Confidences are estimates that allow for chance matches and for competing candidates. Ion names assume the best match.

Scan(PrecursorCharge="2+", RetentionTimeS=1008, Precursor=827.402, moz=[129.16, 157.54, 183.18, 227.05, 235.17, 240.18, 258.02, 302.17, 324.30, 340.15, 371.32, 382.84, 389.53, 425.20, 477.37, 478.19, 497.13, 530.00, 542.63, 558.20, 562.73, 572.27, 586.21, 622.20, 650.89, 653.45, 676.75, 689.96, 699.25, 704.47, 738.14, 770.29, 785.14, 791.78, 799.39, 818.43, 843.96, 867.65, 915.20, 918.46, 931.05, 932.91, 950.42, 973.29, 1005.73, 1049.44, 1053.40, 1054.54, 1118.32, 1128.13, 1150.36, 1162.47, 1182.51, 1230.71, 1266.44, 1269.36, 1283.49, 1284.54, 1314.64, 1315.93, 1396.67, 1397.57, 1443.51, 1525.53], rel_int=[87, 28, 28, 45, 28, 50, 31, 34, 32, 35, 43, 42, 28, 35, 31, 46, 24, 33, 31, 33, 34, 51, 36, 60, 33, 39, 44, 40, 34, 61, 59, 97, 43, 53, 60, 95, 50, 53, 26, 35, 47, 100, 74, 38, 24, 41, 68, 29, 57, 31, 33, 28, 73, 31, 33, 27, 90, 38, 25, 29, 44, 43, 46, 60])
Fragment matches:
425.20	y3
653.45	y5
1053.40	y9
1182.51	y10
1283.49	y11
1396.67	y12
1525.53	y13
258.02	b2
371.32	b3
818.43	precursor-H2O(2+)
1054.54	y9+i
1284.54	y11+i
1397.57	y12+i
Peptide: KEITEGDEVEVYSR - very strong, 99%
Theoretical neutral mass: 1652.7893 Da; Bond coverage: 7 of 13; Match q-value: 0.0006; Order not fixed by the main ion series: G6-V9, E10-V11, Y12-R14

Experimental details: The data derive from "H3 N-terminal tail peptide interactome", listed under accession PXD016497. The sample derives from Xenopus laevis. Proteolysis was carried out with trypsin. The instrument in this experiment was Orbitrap Fusion; ions were fragmented by HCD. Fragment tolerance: 0.5 m/z.